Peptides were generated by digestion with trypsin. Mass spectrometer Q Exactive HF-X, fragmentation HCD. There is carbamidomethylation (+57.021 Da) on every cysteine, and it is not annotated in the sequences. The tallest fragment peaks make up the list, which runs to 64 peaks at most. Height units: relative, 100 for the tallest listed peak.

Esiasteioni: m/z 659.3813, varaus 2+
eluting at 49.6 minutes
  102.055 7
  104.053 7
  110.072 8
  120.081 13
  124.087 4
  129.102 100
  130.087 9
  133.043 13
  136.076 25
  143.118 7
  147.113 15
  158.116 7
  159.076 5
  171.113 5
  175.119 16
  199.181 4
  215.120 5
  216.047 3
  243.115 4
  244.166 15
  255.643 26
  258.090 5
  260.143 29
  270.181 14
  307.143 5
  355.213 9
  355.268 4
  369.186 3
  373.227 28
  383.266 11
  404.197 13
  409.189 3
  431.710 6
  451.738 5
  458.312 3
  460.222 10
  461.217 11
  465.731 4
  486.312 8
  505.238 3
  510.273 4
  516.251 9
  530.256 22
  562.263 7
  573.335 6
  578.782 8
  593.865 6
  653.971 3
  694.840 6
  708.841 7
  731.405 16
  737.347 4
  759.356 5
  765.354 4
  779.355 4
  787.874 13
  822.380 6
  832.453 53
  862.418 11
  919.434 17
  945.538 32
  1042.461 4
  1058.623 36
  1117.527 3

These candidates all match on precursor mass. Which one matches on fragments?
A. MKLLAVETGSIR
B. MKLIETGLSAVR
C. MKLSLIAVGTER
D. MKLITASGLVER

D

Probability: 0.99
Marked peaks: y8 (832.453), y10 (1058.623), y9 (945.538), b2 (260.143), b3 (373.227), y1 (175.119), y7 (731.405), internal GLV (270.181), b3-H2O (355.213), b4 (486.312), imm M (104.053), imm E (102.055), y5 (573.335), y11++ (593.865), internal KLI (355.268), b2-NH3 (243.115)